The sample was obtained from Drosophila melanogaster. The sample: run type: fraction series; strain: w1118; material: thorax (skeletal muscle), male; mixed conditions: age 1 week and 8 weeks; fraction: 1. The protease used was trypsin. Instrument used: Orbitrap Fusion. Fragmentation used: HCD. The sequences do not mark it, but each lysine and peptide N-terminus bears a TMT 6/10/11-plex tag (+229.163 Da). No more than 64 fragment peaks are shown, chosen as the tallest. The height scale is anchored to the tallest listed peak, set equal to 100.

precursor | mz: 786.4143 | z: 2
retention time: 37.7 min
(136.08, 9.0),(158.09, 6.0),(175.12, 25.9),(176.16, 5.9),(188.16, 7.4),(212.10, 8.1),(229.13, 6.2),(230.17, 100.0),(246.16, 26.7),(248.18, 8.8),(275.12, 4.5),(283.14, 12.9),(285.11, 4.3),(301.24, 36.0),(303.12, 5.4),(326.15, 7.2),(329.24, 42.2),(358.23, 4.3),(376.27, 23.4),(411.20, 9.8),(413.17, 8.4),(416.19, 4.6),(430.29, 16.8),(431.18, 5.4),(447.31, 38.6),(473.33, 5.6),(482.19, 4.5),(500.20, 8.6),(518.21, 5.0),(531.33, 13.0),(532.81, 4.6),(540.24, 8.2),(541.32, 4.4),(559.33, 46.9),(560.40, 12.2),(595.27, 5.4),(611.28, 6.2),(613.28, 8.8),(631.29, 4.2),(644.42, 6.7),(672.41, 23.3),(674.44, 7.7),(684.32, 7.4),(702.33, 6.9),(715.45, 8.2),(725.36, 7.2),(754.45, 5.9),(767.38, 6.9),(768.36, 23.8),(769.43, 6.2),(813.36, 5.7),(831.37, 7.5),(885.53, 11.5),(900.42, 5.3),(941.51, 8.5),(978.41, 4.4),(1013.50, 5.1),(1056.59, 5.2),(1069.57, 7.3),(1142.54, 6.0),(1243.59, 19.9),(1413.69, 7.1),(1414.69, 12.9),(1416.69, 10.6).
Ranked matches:
1. VTEIDPGQQEAR - confident
Monoisotopic mass: 1570.8154 Da
Share of listed intensity explained: 61%
Cleavages seen: 8 of 11
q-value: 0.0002
Protein's organism: Drosophila melanogaster
Measured neutral mass: 1570.814 Da
Residues the ladder does not order: D5-G7, Q9-E10
Assigned peaks: 175.12 is y1, 246.16 is y2, 900.42 is y8, 1013.50 is y9, 1142.54 is y10, 1243.59 is y11, 329.24 is b1, 430.29 is b2, 559.33 is b3, 672.41 is b4, 941.51 is b7, 1069.57 is b8, 158.09 is y1-NH3, 229.13 is y2-NH3, 767.38 is y7-H2O, 768.36 is y7-NH3, 541.32 is b3-H2O, 769.43 is b5-H2O, 301.24 is a1, 531.33 is a3, 644.42 is a4, 283.14 is PGQ internal, 411.20 is PGQQ internal, 540.24 is PGQQE internal, 611.28 is PGQQEA internal, 230.17 is cleaved tag